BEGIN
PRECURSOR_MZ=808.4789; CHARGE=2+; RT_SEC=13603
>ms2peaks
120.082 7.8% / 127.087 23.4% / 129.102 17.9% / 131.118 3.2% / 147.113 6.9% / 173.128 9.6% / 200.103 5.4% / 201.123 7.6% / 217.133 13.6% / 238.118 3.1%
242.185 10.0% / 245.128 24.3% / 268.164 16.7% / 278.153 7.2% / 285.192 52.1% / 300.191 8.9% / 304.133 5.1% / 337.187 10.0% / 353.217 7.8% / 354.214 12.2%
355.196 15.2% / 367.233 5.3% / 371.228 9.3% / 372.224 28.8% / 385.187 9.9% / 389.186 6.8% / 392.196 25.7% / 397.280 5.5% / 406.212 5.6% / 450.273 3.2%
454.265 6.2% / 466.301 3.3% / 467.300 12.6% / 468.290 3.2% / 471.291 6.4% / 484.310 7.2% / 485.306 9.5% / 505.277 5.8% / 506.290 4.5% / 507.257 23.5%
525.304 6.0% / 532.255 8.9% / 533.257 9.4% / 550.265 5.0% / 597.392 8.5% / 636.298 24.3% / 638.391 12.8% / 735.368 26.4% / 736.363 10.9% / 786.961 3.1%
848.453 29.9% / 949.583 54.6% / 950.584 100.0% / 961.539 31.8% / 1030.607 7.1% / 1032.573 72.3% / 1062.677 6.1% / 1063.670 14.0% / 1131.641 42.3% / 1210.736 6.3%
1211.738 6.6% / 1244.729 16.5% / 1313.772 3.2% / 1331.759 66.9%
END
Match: (carb)-IKSLVALLVETQMK (confident, 98%)
Modifications: carbamylation on the N-terminus | Calculated monoisotopic mass: 1614.9379 Da | Intensity explained: 58% | Bond coverage: 12 of 13
Peaks accounted for:
147.113	y1 +K
278.153	y2 +M
406.212	y3 +Q
507.257	y4 +T
636.298	y5 +E
735.368	y6 +V
848.453	y7 +L
961.539	y8 +L
1032.573	y9 +A
1131.641	y10 +V
1244.729	y11 +L
1331.759	y12 +S
285.192	b2 +(carb)-IK
372.224	b3 +S
485.306	b4 +L
1210.736	b11
389.186	y3-NH3
268.164	b2-NH3
354.214	b3-H2O
355.196	b3-NH3
467.300	b4-H2O
638.391	b6-NH3
129.102	a1
173.128	internal SL-CO
201.123	internal SL
300.191	internal SLV
371.228	internal SLVA
397.280	internal LVAL
1211.738	b11+i

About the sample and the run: The sample is from Homo sapiens. The sample: strain: LoVo. Enzyme: trypsin. The technique used to fragment the peptides was HCD.